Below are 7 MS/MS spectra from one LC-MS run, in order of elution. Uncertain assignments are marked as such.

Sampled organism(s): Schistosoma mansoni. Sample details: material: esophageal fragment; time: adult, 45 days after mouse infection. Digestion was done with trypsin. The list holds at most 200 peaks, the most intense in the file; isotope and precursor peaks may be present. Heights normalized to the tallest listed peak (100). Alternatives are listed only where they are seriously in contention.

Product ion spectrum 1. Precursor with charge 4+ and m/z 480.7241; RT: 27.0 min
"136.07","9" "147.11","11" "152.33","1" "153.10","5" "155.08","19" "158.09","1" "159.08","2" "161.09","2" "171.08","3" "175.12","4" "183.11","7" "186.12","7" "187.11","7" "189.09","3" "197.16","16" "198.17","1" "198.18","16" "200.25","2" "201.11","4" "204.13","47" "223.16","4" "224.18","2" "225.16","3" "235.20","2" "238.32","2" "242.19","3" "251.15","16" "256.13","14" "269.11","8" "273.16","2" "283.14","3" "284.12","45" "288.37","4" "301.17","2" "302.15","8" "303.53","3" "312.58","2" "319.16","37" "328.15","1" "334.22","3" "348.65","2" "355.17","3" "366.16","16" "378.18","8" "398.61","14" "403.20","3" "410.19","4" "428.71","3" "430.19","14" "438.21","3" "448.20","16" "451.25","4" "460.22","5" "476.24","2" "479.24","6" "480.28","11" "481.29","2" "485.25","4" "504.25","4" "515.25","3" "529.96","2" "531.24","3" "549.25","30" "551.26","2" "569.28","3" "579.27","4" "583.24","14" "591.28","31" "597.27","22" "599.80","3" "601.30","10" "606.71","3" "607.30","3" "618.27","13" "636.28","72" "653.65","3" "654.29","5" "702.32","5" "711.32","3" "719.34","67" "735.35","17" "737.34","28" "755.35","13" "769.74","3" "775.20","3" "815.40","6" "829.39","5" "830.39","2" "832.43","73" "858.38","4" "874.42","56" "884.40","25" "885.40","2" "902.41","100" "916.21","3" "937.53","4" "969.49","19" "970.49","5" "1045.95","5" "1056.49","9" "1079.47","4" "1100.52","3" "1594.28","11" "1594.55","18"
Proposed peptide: RDSTHGTFPGEVSTEN(deam)GK (0.99)
PTMs: deamidation on N16 | Precursor mass error: +0.8 ppm | Cleavages seen: 13 of 17 | Precursor neutral mass: 1918.867 Da
Peak identities:
147.11: y1
204.13: y2
319.16: y3
448.20: y4
549.25: y5
636.28: y6
735.35: y7
460.22: b4
597.27: b5
654.29: b6
755.35: b7
378.18: b7 2+
902.41: b8
1056.49: b10
186.12: y2-H2O
187.11: y2-NH3
430.19: y4-H2O
531.24: y5-H2O
618.27: y6-H2O
579.27: b5-H2O
737.34: b7-H2O
884.40: b8-H2O
569.28: a5
874.42: a8
155.08: PG internal
159.08: GT internal
161.09: ST-CO internal
171.08: ST-H2O internal
189.09: ST internal
284.12: PGE internal
302.15: FPG internal
403.20: GTFP internal
885.40: b8-H2O isotope

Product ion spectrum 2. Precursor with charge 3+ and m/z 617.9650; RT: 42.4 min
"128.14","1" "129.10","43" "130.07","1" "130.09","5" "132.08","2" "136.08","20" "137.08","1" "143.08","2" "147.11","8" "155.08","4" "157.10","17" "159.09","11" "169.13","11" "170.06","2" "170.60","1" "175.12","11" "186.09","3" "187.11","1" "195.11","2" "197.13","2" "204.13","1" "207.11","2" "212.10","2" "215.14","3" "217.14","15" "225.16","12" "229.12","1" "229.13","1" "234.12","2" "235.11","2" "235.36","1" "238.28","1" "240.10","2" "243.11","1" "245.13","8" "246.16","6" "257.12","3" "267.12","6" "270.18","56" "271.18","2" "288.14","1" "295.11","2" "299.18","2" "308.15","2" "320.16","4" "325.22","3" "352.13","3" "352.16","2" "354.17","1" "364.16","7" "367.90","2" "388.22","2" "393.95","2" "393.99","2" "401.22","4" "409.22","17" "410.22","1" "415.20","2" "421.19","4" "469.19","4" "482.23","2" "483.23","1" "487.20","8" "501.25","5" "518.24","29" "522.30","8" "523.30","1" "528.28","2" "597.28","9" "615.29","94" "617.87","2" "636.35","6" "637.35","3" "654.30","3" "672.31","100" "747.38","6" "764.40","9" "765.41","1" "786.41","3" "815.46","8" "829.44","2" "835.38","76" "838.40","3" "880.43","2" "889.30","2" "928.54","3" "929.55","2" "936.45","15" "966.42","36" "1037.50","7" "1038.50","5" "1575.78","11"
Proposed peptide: WGTGVGQQTGDQNLYAR isolated at M+1 (0.98)
PTMs: none | Cleavages seen: 9 of 16 | Precursor neutral mass: 1850.873 Da (M+1 peak)
Peak identities:
175.12: y1
246.16: y2
409.22: y3
522.30: y4
636.35: y5
764.40: y6
936.45: y8
1037.50: y9
501.25: b5
229.13: y2-NH3
747.38: y6-NH3
136.08: immonium Y
159.09: immonium W
137.08: immonium Y isotope
410.22: y3 isotope
637.35: y5 isotope
765.41: y6 isotope
1038.50: y9 isotope

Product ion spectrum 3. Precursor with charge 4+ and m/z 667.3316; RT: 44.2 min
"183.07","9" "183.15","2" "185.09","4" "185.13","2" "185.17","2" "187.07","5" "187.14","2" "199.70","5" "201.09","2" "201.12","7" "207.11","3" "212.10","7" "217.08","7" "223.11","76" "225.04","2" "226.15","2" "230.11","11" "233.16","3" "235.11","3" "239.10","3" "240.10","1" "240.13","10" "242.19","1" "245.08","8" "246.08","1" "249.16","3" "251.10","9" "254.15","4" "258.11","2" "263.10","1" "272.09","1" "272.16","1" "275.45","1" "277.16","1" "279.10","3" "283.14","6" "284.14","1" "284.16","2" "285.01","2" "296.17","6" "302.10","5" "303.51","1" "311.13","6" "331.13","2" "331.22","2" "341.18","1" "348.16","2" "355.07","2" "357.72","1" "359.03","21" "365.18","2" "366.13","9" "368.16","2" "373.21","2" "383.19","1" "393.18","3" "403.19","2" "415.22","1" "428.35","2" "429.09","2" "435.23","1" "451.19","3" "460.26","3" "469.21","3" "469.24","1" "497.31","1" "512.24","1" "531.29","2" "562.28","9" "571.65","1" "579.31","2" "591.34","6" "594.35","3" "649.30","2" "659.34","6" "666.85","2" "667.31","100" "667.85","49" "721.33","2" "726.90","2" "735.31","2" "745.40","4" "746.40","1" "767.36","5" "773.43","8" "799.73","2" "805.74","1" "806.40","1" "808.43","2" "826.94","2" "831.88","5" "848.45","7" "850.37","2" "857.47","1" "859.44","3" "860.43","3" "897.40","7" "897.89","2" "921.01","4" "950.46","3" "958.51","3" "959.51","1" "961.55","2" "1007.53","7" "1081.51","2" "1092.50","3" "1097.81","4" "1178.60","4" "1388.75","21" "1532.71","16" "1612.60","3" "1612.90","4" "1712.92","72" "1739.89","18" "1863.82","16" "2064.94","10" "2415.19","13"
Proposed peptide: SYDEGSGEKPYGHALVVGIDRYPR isolated at M+1 (0.90)
PTMs: none | Cleavages seen: 9 of 23 | Precursor neutral mass: 2665.297 Da (M+1 peak)
Peak identities:
435.23: y3
591.34: y4
296.17: y4 2+
594.35: y10 2+
726.90: y13 2+
808.43: y14 2+
1712.92: y15
571.65: y15 3+
921.01: y16 2+
2415.19: y22
805.74: y22 3+
251.10: b2
366.13: b3
859.44: y7-NH3
958.51: y8-NH3
848.45: y15-NH3 2+
223.11: a2
302.10: DEG internal
331.13: EGSG internal
959.51: y8-NH3 isotope

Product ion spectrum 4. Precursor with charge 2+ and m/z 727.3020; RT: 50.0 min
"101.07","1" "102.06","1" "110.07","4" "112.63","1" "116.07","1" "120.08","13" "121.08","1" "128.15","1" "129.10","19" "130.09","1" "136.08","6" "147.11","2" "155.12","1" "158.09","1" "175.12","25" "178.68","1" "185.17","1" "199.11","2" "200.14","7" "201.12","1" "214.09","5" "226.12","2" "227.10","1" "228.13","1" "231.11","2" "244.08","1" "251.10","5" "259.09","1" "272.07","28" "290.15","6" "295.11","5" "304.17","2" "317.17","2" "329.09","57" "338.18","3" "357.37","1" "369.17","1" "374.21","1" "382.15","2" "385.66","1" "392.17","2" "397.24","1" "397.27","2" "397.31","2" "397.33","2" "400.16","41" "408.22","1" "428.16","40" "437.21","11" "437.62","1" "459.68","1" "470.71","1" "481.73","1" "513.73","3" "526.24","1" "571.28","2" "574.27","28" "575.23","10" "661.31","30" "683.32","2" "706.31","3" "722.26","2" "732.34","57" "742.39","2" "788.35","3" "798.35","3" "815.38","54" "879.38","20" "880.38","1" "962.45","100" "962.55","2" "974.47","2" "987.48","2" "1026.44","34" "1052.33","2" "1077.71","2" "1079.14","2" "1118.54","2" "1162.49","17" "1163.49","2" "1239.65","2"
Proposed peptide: C(pyrocam)GAGVFM(ox)ASHFDR (0.70)
Precursor neutral mass: 1452.589 Da
Peak identities:
175.12: y1
290.15: y2
437.21: y3
574.27: y4
661.31: y5
732.34: y6
879.38: y7
1026.44: y8
513.73: y8 2+
272.07: b3
329.09: b4
428.16: b5
575.23: b6
722.26: b7
158.09: y1-NH3
815.38: y7-CH4SO
962.45: y8-CH4SO
481.73: y8-CH4SO 2+
1118.54: y10-CH4SO
244.08: a3
400.16: a5
228.13: AGV internal
295.11: FM(ox) internal
304.17: GVF internal
110.07: immonium H
120.08: immonium F
121.08: immonium F isotope
880.38: y7 isotope

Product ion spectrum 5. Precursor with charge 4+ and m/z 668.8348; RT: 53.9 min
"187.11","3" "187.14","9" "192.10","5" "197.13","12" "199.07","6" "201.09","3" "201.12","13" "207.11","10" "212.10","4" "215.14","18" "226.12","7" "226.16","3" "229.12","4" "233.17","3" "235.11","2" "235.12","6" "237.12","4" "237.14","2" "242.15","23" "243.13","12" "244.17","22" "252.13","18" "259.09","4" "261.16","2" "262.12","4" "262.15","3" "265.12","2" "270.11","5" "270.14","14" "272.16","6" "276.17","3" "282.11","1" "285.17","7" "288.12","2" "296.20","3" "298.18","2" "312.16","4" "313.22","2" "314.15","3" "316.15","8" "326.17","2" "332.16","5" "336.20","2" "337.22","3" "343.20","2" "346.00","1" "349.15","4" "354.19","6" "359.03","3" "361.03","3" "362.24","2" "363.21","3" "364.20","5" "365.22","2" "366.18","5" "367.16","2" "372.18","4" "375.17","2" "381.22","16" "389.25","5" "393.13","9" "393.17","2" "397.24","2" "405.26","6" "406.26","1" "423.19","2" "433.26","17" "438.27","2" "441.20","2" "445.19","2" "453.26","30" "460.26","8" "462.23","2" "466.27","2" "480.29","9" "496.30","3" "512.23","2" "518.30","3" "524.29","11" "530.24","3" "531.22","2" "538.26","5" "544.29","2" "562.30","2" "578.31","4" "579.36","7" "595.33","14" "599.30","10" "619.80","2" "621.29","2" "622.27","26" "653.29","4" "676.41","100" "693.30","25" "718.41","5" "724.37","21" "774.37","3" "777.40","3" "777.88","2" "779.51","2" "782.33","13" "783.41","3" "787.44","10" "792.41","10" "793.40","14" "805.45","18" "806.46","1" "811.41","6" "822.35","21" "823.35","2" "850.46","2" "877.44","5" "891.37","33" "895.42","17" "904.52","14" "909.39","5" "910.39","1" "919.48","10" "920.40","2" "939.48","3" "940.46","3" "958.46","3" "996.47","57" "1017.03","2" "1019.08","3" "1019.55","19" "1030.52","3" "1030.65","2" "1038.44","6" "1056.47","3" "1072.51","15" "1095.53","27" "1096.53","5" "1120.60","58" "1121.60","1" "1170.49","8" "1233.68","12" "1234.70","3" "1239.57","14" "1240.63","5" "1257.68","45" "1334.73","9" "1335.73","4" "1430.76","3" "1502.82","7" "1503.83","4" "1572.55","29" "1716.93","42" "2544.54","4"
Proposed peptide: RQS(ph)VAAESFNPATITDVEPVVHPK (0.98)
PTMs: phosphorylation on S3 | Precursor mass error: +3.5 ppm | Cleavages seen: 17 of 23 | Precursor neutral mass: 2671.310 Da
Peak identities:
244.17: y2
381.22: y3
480.29: y4
579.36: y5
676.41: y6
805.45: y7
904.52: y8
1019.55: y9
1120.60: y10
1233.68: y11
1334.73: y12
1502.82: y14
285.17: b2
622.27: b5
693.30: b6
822.35: b7
909.39: b8
1170.49: b10
226.16: y2-H2O
363.21: y3-H2O
364.20: y3-NH3
787.44: y7-H2O
354.19: b3-H3PO4
453.26: b4-H3PO4
524.29: b5-H3PO4
595.33: b6-H3PO4
724.37: b7-H3PO4
811.41: b8-H3PO4
891.37: b8-H2O
958.46: b9-H3PO4
1038.44: b9-H2O
1072.51: b10-H3PO4
187.14: TI-CO internal
197.13: PV internal
201.09: AE internal
201.12: VE-CO internal
207.11: SF-CO internal
212.10: NP internal
215.14: TI internal
229.12: VE internal
235.11: SF internal
235.12: HP internal
237.14: VH internal
242.15: VAA internal
252.13: PAT-H2O internal
262.12: FN internal
270.11: AES-H2O internal
270.14: PAT internal
288.12: AES internal
296.20: PVV internal
316.15: TDV internal
326.17: VEP internal
336.20: VVH internal
349.15: SFN internal
433.26: PVVH internal
441.20: DVEP internal
445.19: TDVE internal
599.30: PATITD internal
806.46: y7 isotope
823.35: b7 isotope
910.39: b8 isotope
1121.60: y10 isotope
1335.73: y12 isotope
1503.83: y14 isotope

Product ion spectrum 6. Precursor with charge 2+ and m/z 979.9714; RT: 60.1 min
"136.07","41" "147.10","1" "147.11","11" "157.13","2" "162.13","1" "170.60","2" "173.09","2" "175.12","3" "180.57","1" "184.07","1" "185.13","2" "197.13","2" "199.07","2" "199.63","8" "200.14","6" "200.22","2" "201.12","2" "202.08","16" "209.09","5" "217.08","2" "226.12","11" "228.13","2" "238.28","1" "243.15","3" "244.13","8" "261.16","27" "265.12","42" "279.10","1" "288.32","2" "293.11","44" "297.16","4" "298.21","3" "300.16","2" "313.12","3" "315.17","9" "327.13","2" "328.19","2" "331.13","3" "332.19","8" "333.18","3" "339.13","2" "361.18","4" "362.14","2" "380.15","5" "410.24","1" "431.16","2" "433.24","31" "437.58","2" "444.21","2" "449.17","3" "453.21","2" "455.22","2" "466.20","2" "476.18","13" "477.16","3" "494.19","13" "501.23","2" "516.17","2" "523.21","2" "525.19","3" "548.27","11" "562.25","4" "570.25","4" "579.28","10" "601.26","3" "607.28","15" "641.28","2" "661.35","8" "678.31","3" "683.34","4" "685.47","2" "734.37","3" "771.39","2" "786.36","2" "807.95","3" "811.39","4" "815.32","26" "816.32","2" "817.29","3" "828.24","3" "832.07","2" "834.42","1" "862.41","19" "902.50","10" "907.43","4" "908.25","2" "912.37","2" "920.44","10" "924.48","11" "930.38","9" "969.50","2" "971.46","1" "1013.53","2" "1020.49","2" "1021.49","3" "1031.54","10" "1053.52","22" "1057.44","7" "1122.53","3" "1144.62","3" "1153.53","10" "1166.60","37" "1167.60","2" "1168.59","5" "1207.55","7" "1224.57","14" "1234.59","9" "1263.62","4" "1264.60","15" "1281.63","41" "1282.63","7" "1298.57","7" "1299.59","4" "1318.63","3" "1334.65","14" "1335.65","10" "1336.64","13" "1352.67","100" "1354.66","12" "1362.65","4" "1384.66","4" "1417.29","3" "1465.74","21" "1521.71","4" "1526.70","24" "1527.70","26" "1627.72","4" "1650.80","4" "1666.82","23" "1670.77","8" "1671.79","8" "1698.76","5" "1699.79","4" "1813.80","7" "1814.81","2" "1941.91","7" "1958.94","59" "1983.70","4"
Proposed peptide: YESNIADLEIQLDTANK with a sodium ion in place of a proton (+21.982 Da); the site is not settled (0.90)
Precursor neutral mass: 1957.928 Da
Peak identities:
147.11: y1
261.16: y2
332.19: y3
433.24: y4
548.27: y5
661.35: y6
902.50: y8
1031.54: y9
1144.62: y10
1281.63: y11
1352.67: y12
1465.74: y13
1666.82: y15
293.11: b2
380.15: b3
494.19: b4
607.28: b5
678.31: b6
815.32: b7
1057.44: b9
1298.57: b11
1526.70: b13
1698.76: b15
243.15: y2-H2O
244.13: y2-NH3
315.17: y3-NH3
771.39: y7-H2O
1013.53: y9-H2O
1263.62: y11-H2O
1264.60: y11-NH3
1334.65: y12-H2O
362.14: b3-H2O
476.18: b4-H2O
477.16: b4-NH3
265.12: a2
466.20: a4
579.28: a5
971.46: prec-NH3 2+
1958.94: prec
157.13: IA-CO internal
173.09: TA internal
184.07: SN-H2O internal
185.13: IA internal
199.07: ES-H2O internal
200.14: NI-CO internal
202.08: SN internal
217.08: ES internal
228.13: NI internal
313.12: ESN-H2O internal
331.13: ESN internal
444.21: ESNI internal
136.07: immonium Y
816.32: b7 isotope
1282.63: y11 isotope
1299.59: b11 isotope
1335.65: y12-H2O isotope
1527.70: b13 isotope

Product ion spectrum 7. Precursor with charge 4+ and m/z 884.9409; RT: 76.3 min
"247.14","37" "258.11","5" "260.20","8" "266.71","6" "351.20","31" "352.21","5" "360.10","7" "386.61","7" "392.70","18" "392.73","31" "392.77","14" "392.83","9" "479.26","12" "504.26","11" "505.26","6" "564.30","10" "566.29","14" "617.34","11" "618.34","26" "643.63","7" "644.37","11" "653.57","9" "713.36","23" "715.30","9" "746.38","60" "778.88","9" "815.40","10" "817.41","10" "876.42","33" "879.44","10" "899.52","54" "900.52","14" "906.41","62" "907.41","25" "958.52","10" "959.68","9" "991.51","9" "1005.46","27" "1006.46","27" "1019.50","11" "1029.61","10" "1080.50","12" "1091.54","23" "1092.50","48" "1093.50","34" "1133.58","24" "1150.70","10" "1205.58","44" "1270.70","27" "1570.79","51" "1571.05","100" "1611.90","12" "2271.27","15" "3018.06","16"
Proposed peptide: RAEFIEC(cam)LAN(deam)ADDEIGEAFLNEKPLTQAELK isolated at M+1 (0.70) or RAEFIEC(cam)LANADDEIGEAFLNEKPLTQAELK isolated at M+2 (0.20)
Precursor neutral mass: 3535.734 Da (M+1 peak)
Peak identities, assuming the first:
260.20: y2
899.52: y8
1270.70: y11
504.26: b4
617.34: b5
746.38: b6
906.41: b7
1019.50: b8
392.73: y7-H2O 2+
991.51: a8
258.11: AN(deam)A internal
360.10: DDE internal
505.26: b4 isotope
618.34: b5 isotope
900.52: y8 isotope
907.41: b7 isotope